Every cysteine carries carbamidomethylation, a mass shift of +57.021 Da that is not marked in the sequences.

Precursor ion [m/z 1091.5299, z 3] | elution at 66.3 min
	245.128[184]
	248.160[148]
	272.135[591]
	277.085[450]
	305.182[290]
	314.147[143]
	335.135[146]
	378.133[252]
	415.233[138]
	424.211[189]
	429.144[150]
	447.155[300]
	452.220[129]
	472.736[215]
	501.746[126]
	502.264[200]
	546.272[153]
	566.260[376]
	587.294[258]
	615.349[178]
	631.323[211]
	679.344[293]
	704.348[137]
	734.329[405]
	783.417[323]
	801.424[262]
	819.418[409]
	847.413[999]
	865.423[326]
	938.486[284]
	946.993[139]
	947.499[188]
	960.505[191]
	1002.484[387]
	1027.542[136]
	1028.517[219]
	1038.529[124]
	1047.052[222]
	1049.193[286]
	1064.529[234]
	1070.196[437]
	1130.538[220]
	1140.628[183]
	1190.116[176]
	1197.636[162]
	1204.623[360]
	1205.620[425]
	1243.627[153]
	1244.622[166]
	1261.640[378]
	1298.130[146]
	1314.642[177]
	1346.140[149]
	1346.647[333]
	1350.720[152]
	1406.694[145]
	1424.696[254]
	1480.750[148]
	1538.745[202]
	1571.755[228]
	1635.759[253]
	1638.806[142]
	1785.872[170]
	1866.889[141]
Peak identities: 248.16 = y2; 305.18 = y3; 452.22 = y4; 566.26 = y5; 679.34 = y6; 865.42 = y7; 1002.48 = y8; 501.75 = y8++; 1130.54 = y9; 1243.63 = y10; 1406.69 = y11; 1635.76 = y13; 272.14 = b2; 587.29 = b5; 734.33 = b6; 847.41 = b7; 424.21 = b7++; 472.74 = b8++; 546.27 = b9++; 1204.62 = b10; 1261.64 = b11; 631.32 = b11++; 1424.70 = b12; 1538.75 = b13; 819.42 = b14++; 1866.89 = b16; 502.26 = y5-CH4SO; 615.35 = y6-CH4SO; 801.42 = y7-CH4SO; 938.49 = y8-CH4SO; 1571.76 = y13-CH4SO; 783.42 = b7-CH4SO; 1027.54 = b9-CH4SO; 1140.63 = b10-CH4SO; 1197.64 = b11-CH4SO; 1244.62 = b11-NH3; 704.35 = b12-NH3++; 1070.20 = precursor-CH4SO+++; 245.13 = int. PF; 335.14 = int. GYN; 415.23 = int. PFIG; 1205.62 = b10 M+1
Interpretation: RDPFAM(+15.99)LPFIGYNVNDYLQHWLNM(+15.99)GTK
Conf.: 99%
Calculated mass: 3271.5583 Da
Precursor mass error: +2.9 ppm
Matched intensity: 71%
Protein: Phosphoenolpyruvate carboxykinase [GTP] (pckG, A3DJE3)
Organism: Acetivibrio thermocellus
Residues whose order the peaks leave open: R1-D2, P3-A5, N15-D16, T26-K27

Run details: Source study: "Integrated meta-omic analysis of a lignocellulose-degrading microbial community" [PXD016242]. Sample details: organism: SEM1b microbial consortium (Ruminiclostridium thermocellum, Coprothermobacter proteolyticus, Methanothermobacter thermautotrophicus and others); material: cells from culture; medium: spruce cellulose medium; time: 23 h. Digested with trypsin. Measured on Q Exactive (HCD).